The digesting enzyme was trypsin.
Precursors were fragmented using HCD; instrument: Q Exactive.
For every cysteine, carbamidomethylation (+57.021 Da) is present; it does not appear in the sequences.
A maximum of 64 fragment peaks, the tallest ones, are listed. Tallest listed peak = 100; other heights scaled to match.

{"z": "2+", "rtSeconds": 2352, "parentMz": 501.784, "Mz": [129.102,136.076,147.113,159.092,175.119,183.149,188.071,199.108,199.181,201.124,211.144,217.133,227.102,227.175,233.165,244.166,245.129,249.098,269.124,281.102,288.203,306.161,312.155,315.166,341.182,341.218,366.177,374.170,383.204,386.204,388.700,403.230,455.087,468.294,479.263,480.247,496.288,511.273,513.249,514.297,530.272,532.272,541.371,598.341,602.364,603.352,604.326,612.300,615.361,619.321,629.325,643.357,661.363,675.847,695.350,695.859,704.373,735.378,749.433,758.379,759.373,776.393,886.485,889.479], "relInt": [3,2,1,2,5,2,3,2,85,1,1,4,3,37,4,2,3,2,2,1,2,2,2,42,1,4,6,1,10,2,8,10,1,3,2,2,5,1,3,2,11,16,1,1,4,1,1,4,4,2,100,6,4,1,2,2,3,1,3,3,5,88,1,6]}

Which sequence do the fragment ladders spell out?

Since the precursor at m/z 501.784 has charge 2+, its neutral mass is 1001.553 Da.

Here is the y series, read from the C-terminus and starting from water plus a proton (19.018):
y ion 403.230: +384.212 = a stretch of undetermined residues
y ion 532.272: +129.042 = E
y ion 629.325: +97.053 = P
y ion 776.393: +147.068 = F
y ion 889.479: +113.086 = L/I
Gap between the last y ion and the whole peptide (MH+): 113.08 = L/I

These steps get as far as LLFPE[gap 384.212], leaving the gaps open. Leu and Ile weigh the same, so both are written L.

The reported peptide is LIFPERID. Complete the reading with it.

The gap of 384.212 is RID, calculated 384.212.
Whole peptide: calculated 1001.555 Da, measured 1001.553.

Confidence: secure
Explained peaks:
| m/z | ion |
|---|---|
| 199.108 | internal-PE-CO |
| 199.181 | a2 |
| 217.133 | internal-FP-CO |
| 227.102 | internal-PE |
| 227.175 | b2 |
| 245.129 | internal-FP |
| 306.161 | y5-H2O++ |
| 315.166 | y5++ |
| 374.170 | internal-FPE |
| 383.204 | internal-PER |
| 386.204 | y3-NH3 |
| 388.700 | y6++ |
| 403.230 | y3 |
| 496.288 | internal-PERI |
| 530.272 | internal-FPER |
| 532.272 | y4 |
| 612.300 | y5-NH3 |
| 629.325 | y5 |
| 758.379 | y6-H2O |
| 759.373 | y6-NH3 |
| 776.393 | y6 |
| 889.479 | y7 |